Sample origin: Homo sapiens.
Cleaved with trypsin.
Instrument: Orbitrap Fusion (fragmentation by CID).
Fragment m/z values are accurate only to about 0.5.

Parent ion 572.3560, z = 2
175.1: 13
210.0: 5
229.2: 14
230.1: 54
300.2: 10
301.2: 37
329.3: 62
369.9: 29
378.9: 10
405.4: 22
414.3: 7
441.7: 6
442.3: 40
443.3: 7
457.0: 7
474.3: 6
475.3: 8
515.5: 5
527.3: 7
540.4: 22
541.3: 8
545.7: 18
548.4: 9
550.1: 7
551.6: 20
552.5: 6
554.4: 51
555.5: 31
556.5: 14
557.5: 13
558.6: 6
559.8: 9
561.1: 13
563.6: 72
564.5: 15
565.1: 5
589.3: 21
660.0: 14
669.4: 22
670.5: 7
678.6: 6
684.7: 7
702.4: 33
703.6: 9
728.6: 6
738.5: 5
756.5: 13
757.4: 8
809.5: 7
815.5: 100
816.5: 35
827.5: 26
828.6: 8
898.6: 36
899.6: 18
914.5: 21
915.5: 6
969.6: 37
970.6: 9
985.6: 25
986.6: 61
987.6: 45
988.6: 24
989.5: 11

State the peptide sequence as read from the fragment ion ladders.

The precursor ion (m/z 572.3560, charge 2+) has a neutral mass of 1142.697 Da.

Take water plus a proton (19.018) as the start and read the y series from the C-terminus:
y1 175.1: +156.1 = R
y(n) 475.3: +300.2 = a gap consistent with H + Y, or N + W
y(n) 589.3: +114.0 = N
y(n) 702.4: +113.1 = L/I
y(n) 815.5: +113.1 = L/I
Last y -> MH+ (whole peptide): 328.2 = V with the terminal +229.16

The b ions, taken from the N-terminus, build up from a proton (1.007):
b1 329.3: +328.3 = V with the terminal +229.16
b2 442.3: +113.0 = L/I
b4 669.4: +227.1 = a gap consistent with A + R, or L/I + N, or Q + V
b5 756.5: +87.1 = S
b6 827.5: +71.0 = A
b7 898.6: +71.1 = A
b8 969.6: +71.0 = A
Subtracting water and the last b ion from MH+: 156.1 = R

[TMT6plex]-VLLNSAAAR, calculated mass 1142.697 Da, is the peptide that was matched. Caveat: nothing in these steps tells L from I.

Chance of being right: 99%
Assigned peaks: y1 +R = 175.1 | y5 = 475.3 | y6 +N = 589.3 | y7 +L = 702.4 | y8 +L = 815.5 | b1 +[TMT6plex]-V = 329.3 | b2 +L = 442.3 | b4 +LN = 669.4 | b5 +S = 756.5 | b6 +A = 827.5 | b7 +A = 898.6 | b8 +A = 969.6 | y3-NH3 = 300.2 | b5-H2O = 738.5 | b6-H2O = 809.5 | a1 = 301.2 | a2 = 414.3 | a3 = 527.3 | y2-NH3 or y5-H2O++ = 229.2 | precursor-H2O++ = 563.6 | b2 isotope = 443.3 | b4 isotope = 670.5 | y7 isotope = 703.6 | b5 isotope = 757.4 | y8 isotope = 816.5 | b6 isotope = 828.6 | b7 isotope = 899.6 | b8 isotope = 970.6